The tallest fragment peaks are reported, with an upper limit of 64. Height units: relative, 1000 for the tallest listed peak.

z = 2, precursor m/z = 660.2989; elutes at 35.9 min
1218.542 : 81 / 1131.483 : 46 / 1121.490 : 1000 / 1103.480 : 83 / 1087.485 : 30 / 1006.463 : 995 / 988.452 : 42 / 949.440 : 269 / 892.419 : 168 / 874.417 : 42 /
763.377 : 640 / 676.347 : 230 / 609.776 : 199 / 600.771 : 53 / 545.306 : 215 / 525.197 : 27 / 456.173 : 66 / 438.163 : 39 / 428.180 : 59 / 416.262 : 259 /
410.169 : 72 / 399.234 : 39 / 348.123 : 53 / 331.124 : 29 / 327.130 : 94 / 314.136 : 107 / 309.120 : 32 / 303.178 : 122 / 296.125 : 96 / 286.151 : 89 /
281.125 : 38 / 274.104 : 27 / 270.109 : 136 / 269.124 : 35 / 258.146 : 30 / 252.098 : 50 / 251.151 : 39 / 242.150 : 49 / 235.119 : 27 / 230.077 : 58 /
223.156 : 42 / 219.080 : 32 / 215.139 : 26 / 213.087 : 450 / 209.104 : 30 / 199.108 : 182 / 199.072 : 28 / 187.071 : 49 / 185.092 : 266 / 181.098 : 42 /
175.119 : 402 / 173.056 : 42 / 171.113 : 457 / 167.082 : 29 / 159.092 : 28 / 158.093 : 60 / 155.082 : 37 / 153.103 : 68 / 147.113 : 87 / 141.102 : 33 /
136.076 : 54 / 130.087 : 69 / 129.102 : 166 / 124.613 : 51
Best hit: TPDGGESMELQR
Est. probability: 0.99
Mods: none | Cleavages seen: 11 of 11 | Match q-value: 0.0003 | Source protein: Tetratricopeptide repeat protein (TDE_1245, Q73NB0) | Taxon: Treponema denticola | Measured neutral mass: 1318.583 Da
Annotation:
mz,ion
158.093,y1-17
171.113,a2
173.056,internal DG
175.119,y1
181.098,b2-18
185.092,internal PD-28
187.071,internal GE
199.108,b2
213.087,internal PD
219.080,internal SM
230.077,internal DGG
242.150,internal LQ
270.109,internal PDG
274.104,internal GES
286.151,y2-17
296.125,b3-18
303.178,y2
314.136,b3
327.130,internal PDGG
331.124,internal GGES
348.123,internal ESM
399.234,y3-17
410.169,b5-18
416.262,y3
428.180,b5
456.173,internal PDGGE
545.306,y4
600.771,y11-18^2
609.776,y11^2
676.347,y5
763.377,y6
874.417,y7-18
892.419,y7
949.440,y8
988.452,y9-18
1006.463,y9
1103.480,y10-18
1121.490,y10
1218.542,y11

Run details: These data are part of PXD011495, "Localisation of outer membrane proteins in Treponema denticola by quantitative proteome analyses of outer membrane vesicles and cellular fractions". organism=Treponema denticola ATCC 35405. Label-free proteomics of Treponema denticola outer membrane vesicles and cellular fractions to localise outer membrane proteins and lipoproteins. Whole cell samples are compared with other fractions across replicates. Experimental condition: strain: ATCC 35405. Proteins were subjected to digestion with trypsin. Note that the data were acquired on Q Exactive with HCD fragmentation.